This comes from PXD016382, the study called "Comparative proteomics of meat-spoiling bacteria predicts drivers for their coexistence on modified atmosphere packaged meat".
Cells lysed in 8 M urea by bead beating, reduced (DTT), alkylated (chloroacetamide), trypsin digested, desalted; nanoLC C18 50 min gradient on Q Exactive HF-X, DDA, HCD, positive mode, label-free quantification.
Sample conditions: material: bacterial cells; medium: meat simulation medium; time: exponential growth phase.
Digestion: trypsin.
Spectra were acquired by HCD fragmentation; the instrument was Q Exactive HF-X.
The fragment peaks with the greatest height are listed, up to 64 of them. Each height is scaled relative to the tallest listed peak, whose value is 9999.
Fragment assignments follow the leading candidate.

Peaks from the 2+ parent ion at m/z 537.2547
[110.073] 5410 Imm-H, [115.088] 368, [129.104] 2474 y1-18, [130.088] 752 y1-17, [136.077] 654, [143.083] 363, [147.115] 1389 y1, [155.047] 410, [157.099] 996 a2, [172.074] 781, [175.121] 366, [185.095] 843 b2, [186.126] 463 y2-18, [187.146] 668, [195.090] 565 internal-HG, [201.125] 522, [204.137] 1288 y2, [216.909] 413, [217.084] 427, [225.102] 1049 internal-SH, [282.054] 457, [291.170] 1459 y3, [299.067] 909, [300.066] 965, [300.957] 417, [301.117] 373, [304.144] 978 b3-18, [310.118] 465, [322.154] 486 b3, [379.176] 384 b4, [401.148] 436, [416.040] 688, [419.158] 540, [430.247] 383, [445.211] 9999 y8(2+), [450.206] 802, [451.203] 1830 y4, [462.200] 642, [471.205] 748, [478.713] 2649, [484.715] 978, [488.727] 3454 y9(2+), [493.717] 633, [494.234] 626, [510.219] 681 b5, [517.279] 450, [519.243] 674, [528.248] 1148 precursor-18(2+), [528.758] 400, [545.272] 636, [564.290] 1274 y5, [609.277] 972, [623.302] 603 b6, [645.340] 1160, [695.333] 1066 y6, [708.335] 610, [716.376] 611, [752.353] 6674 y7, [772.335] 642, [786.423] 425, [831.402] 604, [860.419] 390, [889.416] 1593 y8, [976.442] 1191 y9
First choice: PSHGMIC[Carbamidomethyl]SGK (prob. 99%)
Calculated mass: 1072.4794 Da; Mass error: +14.4 ppm; Cleavages seen: 9 of 9; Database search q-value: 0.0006; Species: Carnobacterium maltaromaticum; Observed mass: 1072.495 Da; Order not fixed by the main ion series: none